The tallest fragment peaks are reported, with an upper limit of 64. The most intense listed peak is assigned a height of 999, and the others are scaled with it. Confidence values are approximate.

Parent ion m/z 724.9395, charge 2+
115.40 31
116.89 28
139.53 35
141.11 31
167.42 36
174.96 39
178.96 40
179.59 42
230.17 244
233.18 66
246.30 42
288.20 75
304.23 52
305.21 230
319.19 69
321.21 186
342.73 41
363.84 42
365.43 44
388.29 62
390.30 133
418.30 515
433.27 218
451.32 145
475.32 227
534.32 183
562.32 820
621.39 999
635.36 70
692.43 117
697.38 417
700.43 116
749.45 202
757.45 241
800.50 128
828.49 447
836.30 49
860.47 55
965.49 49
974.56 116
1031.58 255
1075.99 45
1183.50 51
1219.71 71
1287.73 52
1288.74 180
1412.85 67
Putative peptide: (tmtpro)-LGPQGAP(ox)GK(tmtpro)
Estimated confidence: weak, 60%
Alternatives: (tmtpro)-IGPQGAP(ox)GK(tmtpro), very weak, 15%
The sequence fits with Ile and with Leu.
Fragment annotation (first sequence): 305.21 is cleaved tag; 390.30 is a1; 418.30 is b1; 451.32 is y1; 475.32 is b2; 621.39 is y3; 692.43 is y4; 700.43 is b4; 749.45 is y5; 757.45 is b5; 800.50 is a6; 828.49 is b6; 860.47 is y6-NH3; 974.56 is y7; 1031.58 is y8

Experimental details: Source organism: Mus musculus. Conditions of this sample: strain: C57BL/6J; genotype: wild type; mixed in run: ages 6, 15, 24 and 30 months. Peptides were generated by digestion with trypsin. The experiment used Orbitrap Fusion Lumos as its mass spectrometer.